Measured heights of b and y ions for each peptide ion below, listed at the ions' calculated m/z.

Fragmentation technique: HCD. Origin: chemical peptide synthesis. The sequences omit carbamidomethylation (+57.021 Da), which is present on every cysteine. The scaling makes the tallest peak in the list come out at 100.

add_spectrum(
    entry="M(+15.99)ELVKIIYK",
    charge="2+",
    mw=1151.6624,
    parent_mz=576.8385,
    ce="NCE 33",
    mz=[147.113,277.085,310.176,390.169,423.260,438.799,489.238,503.321,536.344,664.439,730.417,763.508,843.501,876.592,1005.634],
    intensity=[89,64,100,78,33,11,26,5,43,56,41,75,28,54,13],
    annotation=["y1","b2","y2","b3","y3","y7++","b4","y8++","y4","y5","b6","y6","b7","y7","y8"]
)

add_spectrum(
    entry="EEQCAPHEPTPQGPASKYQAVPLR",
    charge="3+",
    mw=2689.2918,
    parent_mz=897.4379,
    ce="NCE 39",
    mz=[175.119,259.092,385.256,387.151,484.324,531.309,547.182,555.361,618.219,643.864,683.420,756.420,846.483,852.331,855.470,974.578,981.373,1061.610,1078.426,1132.647,1179.474,1229.700,1286.722,1414.780,1511.833,1709.933],
    intensity=[54,16,84,9,23,5,4,42,7,9,51,18,100,14,4,26,14,33,4,19,4,30,53,9,19,18],
    annotation=["y1","b2","y3","b3","y4","y9++","b4","y5","b5","y12++","y6","y14++","y7","b7","y16++","y8","b8","y9","b9","y10","b10","y11","y12","y13","y14","y16"]
)

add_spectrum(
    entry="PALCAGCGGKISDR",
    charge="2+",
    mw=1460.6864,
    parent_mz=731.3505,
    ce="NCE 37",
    mz=[169.097,175.119,282.181,377.178,442.212,490.262,590.763,647.306,675.378,682.824,732.400,892.431,949.452,1020.489,1180.520,1293.604,1364.641],
    intensity=[100,45,31,13,10,7,13,8,8,5,25,11,77,72,63,24,11],
    annotation=["b2","y1","b3","y3","b4","y4","y11++","y12++","y6","y13++","y7","y8","y9","y10","y11","y12","y13"]
)

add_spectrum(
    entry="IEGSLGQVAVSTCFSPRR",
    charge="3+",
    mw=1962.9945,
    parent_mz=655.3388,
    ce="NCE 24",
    mz=[243.134,300.155,387.187,500.271,505.745,555.280,590.798,640.332,704.362,732.872,789.414,832.930,861.441,925.963],
    intensity=[23,3,3,2,1,2,7,8,6,37,13,7,100,27],
    annotation=["b2","b3","b4","b5","y8++","y9++","y10++","y11++","y12++","y13++","y14++","y15++","y16++","y17++"]
)